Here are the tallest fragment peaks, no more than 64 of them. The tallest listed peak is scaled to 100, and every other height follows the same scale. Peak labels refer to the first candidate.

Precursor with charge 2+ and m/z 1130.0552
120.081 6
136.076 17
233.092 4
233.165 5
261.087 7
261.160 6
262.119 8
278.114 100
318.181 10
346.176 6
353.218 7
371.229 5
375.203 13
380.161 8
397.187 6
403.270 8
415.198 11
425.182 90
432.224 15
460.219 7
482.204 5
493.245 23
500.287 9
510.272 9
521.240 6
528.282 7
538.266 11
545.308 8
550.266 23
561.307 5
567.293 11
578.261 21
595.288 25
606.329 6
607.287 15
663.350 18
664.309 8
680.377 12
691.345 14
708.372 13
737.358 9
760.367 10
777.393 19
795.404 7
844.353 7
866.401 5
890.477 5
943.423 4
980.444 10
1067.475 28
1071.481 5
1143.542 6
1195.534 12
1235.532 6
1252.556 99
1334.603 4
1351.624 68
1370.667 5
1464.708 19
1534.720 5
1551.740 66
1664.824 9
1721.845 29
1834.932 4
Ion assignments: 120.081 immonium F | 136.076 immonium Y | 233.165 internal FL-28 | 261.087 b2-17 | 261.160 internal FL | 262.119 internal NF | 278.114 b2 | 318.181 internal FLG | 371.229 internal LGIS | 375.203 internal NFL | 397.187 a3 | 425.182 b3 | 432.224 internal NFLG | 510.272 a4 | 521.240 b4-17 | 538.266 b4 | 567.293 a5 | 578.261 b5-17 | 595.288 b5 | 680.377 a6 | 691.345 b6-17 | 708.372 b6 | 737.358 y7 | 777.393 b7-18 | 795.404 b7 | 866.401 y8 | 890.477 b8-18 | 980.444 y9 | 1067.475 y10 | 1195.534 y11 | 1235.532 y12-17 | 1252.556 y12 | 1334.603 y13-17 | 1351.624 y13 | 1464.708 y14 | 1534.720 y15-17 | 1551.740 y15 | 1664.824 y16 | 1721.845 y17 | 1834.932 y18
First choice: YNFLGISIVGQSNERGDGGIY
Posterior probability: 99%
Cleavages seen: 13 of 20
Measured neutral mass: 2258.096 Da
Cleavage: one end was not made by the enzyme
Residues the ladder does not order: Y1-N2, R15-Y21

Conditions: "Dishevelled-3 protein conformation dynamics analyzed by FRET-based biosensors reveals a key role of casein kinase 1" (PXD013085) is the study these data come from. Organism of origin: Homo sapiens. Enzyme used for proteolysis: trypsin. The method of fragmentation was HCD.